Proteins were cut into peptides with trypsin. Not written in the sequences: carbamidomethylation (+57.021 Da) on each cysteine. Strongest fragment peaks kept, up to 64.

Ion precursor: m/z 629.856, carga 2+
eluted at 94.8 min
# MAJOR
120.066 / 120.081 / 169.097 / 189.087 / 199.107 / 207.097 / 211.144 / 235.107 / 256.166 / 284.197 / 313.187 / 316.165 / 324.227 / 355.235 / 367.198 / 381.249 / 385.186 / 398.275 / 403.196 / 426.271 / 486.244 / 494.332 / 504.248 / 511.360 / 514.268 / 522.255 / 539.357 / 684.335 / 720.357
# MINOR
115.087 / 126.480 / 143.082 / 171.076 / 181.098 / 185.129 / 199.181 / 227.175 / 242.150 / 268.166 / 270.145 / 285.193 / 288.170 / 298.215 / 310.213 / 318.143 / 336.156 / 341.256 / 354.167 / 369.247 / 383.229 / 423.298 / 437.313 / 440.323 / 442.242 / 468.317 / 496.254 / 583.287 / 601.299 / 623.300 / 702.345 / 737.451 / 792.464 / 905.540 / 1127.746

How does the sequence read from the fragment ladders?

The precursor at m/z 629.856, charge 2+, has a neutral mass of 1257.697 Da.

Reading the y ions from the C-terminus, with water plus a proton (19.018) as the start:
y1 120.066: +101.048 = T
y2 207.097: +87.031 = S
y3 354.167: +147.070 = F
y5 522.255: +168.088 = perhaps A + P (order unknown)
y6 623.300: +101.045 = T
y7 720.357: +97.057 = P
From the end of the y ladder to the whole peptide (MH+): 538.35 = an unassigned stretch

The b ladder begins at 1.007 (a proton) and is read from the N-terminus:
b2 143.082: +142.075 = possibly A + A
b3 256.166: +113.084 = L/I
b4 369.247: +113.081 = L/I
b5 426.271: +57.024 = G
b6 539.357: +113.086 = L/I
b8 737.451: +198.094 = perhaps P + T (order unknown)
b10 905.540: +168.089 = perhaps A + P (order unknown)
The whole peptide (MH+ - H2O) lies 335.15 above the last b ion, matching an unassigned stretch

What the steps support is <142.075>LLGLPT<168.089>FST; they leave the rest open. I and L are not distinguished.

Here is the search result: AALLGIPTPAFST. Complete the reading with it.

AA accounts for the 142.075 gap (calc. 142.074).
PA accounts for the 168.089 gap (calc. 168.090).
Peptide mass: 1257.697 Da (calculated).

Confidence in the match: almost certain, 99%
Peak assignments:
  115.087 a2+
  120.066 y1+
  120.081 Imm-F
  143.082 b2+
  169.097 int. PA
  181.098 int. PT-H2O
  185.129 int. AL
  189.087 y2-H2O+
  199.107 int. PT
  199.181 int. LL-CO
  207.097 y2+
  211.144 int. IP
  227.175 int. LL
  235.107 int. FS
  256.166 b3+
  268.166 int. GIP
  270.145 int. TPA
  284.197 int. LLG
  298.215 int. ALL
  316.165 int. PAF
  336.156 y3-H2O+
  341.256 a4+
  354.167 y3+
  355.235 int. ALLG
  367.198 int. PTPA
  369.247 b4+
  381.249 int. LGIP
  398.275 a5+
  403.196 int. PAFS
  426.271 b5+
  504.248 y5-H2O+
  511.360 a6+
  514.268 int. PTPAF
  522.255 y5+
  539.357 b6+
  601.299 int. PTPAFS
  623.300 y6+
  702.345 y7-H2O+
  720.357 y7+
  737.451 b8+
  905.540 b10+